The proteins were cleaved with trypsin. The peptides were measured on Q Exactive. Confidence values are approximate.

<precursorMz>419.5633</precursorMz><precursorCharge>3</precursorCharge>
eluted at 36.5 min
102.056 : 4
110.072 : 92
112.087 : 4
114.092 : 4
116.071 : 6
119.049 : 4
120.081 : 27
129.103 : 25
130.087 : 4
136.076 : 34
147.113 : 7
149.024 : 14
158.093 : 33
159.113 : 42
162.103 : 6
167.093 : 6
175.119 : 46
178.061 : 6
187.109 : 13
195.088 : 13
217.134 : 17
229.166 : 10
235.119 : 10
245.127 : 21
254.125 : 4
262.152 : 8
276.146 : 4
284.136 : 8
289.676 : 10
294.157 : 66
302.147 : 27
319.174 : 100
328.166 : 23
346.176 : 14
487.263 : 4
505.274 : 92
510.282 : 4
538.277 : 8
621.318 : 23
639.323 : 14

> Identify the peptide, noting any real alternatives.
VGHPFTLSVGSR
Confidence: firm

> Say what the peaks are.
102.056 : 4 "?"
110.072 : 92 "immonium H"
112.087 : 4 "immonium R-NH3"
114.092 : 4 "?"
116.071 : 6 "?"
119.049 : 4 "?"
120.081 : 27 "immonium F"
129.103 : 25 "a2"
130.087 : 4 "?"
136.076 : 34 "?"
147.113 : 7 "?"
149.024 : 14 "?"
158.093 : 33 "y1-NH3"
159.113 : 42 "internal SV-CO"
162.103 : 6 "?"
167.093 : 6 "internal GH-CO"
175.119 : 46 "y1"
178.061 : 6 "?"
187.109 : 13 "internal SV"
195.088 : 13 "internal GH"
217.134 : 17 "?"
229.166 : 10 "?"
235.119 : 10 "internal HP"
245.127 : 21 "y2-NH3"
254.125 : 4 "?"
262.152 : 8 "y2"
276.146 : 4 "b3-H2O"
284.136 : 8 "?"
289.676 : 10 "?"
294.157 : 66 "b3"
302.147 : 27 "y3-NH3"
319.174 : 100 "y3"
328.166 : 23 "internal PFT-H2O"
346.176 : 14 "internal PFT"
487.263 : 4 "y5-H2O"
505.274 : 92 "y5"
510.282 : 4 "a5"
538.277 : 8 "b5"
621.318 : 23 "b6-H2O"
639.323 : 14 "b6"

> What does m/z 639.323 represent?
The peak at m/z 639.323 belongs to b6, i.e. the first 6 residues (VGHPFT), charge 1+.

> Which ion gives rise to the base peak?
The annotation at m/z 319.174 is y3, which stands for the last 3 residues (GSR), charge 1+.